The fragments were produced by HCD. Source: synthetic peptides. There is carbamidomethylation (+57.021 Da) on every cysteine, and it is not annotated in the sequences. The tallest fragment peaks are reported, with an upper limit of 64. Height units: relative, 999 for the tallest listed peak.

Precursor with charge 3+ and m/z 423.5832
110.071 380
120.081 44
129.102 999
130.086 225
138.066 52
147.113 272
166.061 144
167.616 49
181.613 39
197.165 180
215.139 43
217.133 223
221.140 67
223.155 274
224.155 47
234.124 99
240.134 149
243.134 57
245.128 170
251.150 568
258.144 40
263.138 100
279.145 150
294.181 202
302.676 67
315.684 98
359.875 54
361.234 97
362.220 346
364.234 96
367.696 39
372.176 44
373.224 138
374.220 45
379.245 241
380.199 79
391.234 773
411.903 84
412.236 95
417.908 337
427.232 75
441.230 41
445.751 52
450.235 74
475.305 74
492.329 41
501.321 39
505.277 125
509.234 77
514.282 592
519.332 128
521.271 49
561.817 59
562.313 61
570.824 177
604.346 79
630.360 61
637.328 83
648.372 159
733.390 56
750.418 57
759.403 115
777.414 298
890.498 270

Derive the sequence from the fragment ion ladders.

Precursor m/z = 423.5832, charge = 3+, neutral mass = 1267.728 Da.

Reading from the C-terminal end, the y series starts at water plus a proton (19.018):
y1 147.113: +128.095 = K
y2 294.181: +147.068 = F
y3 391.234: +97.053 = P
y4 519.332: +128.098 = K
y5 648.372: +129.040 = E
y6 777.414: +129.042 = E
y7 890.498: +113.084 = L/I
Last y ion to whole peptide (MH+): 378.24 = an unresolved gap

The b series is read from the N-terminus and starts from a proton (1.007):
b? 379.245: +378.238 = an unresolved gap
b? 492.329: +113.084 = L/I
b? 750.418: +258.089 = tentatively E + E

Combined: (378.238 Da)LEEKPFK. These steps give only the mass of each gap. L = Leu or Ile.

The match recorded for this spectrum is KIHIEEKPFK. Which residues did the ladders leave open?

KIH accounts for the 378.238 gap (calc. 378.238).
Calculated mass 1267.729 Da; observed 1267.728 Da.

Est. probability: 99%
Assignments:
- 129.10: y1-H2O
- 391.23: y3
- 514.28: y8²⁺
- 251.15: int(IH)
- 110.07: imm. H
- 362.22: b3-NH3
- 417.91: p-NH3³⁺
- 777.41: y6
- 223.16: int(IH-CO)
- 147.11: y1
- 890.50: y7
- 379.25: b3
- 130.09: y1-NH3
- 217.13: int(PF-CO)
- 294.18: y2
- 570.82: y9²⁺
- 245.13: int(PF)
- 648.37: y5
- 240.13: int(EK-H2O)
- 373.22: y3-H2O
- 519.33: y4
- 505.28: y8-H2O²⁺
- 759.40: y6-H2O
- 315.68: y5-H2O²⁺
- 361.23: b3-H2O
- 364.23: int(IHI)
- 604.35: b5-NH3
- 509.23: int(HIEE)
- 475.31: b4-NH3
- 302.68: b5-NH3²⁺
- 562.31: y9-NH3²⁺
- 630.36: y5-H2O
- 561.82: b9²⁺
- 243.13: int(IE)
- 750.42: b6
- 733.39: b6-NH3
- 445.75: y7²⁺
- 372.18: int(IEE)
- 120.08: imm. F
- 215.14: int(IE-CO)
- 492.33: b4
- 258.14: int(EK)
- 501.32: y4-H2O
- 181.61: b3-NH3²⁺